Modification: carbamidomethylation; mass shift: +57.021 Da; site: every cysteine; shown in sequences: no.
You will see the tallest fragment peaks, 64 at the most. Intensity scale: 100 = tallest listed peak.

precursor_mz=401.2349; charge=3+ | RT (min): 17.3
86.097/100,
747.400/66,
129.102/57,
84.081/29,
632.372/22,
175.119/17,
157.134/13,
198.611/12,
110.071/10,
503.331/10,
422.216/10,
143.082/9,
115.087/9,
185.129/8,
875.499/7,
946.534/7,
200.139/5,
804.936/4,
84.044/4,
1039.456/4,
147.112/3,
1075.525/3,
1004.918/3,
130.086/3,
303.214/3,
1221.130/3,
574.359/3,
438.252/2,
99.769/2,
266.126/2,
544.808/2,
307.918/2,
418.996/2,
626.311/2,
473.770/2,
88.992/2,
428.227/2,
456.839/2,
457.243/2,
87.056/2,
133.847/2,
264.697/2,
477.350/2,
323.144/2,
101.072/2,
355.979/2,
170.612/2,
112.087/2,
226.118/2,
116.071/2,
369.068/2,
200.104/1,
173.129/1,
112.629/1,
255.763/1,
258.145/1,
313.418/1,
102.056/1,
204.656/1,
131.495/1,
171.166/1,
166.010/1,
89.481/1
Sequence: IAAAKDESIKR
Est. probability: 99%
Precursor mass error: +0.2 ppm; Cleavages seen: 9 of 10; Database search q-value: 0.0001; Neutral mass: 1200.683 Da
Assignments:
m/z 86.10: Imm-L/I
m/z 747.40: y6
m/z 84.08: Imm-K-NH3
m/z 632.37: y5
m/z 175.12: y1
m/z 157.13: a2
m/z 503.33: y4
m/z 143.08: internal-AA
m/z 115.09: internal-AA-CO
m/z 185.13: b2
m/z 875.50: y7
m/z 946.53: y8
m/z 200.14: y3-NH3²⁺
m/z 84.04: Imm-E-H2O
m/z 303.21: y2
m/z 438.25: y7²⁺
m/z 544.81: y10²⁺
m/z 473.77: y8²⁺
m/z 112.09: Imm-R-NH3
m/z 102.06: Imm-E

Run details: organism=Schistosoma mansoni. Sample details: material: esophageal fragment; time: adult, 45 days after mouse infection. Digestion protease: trypsin.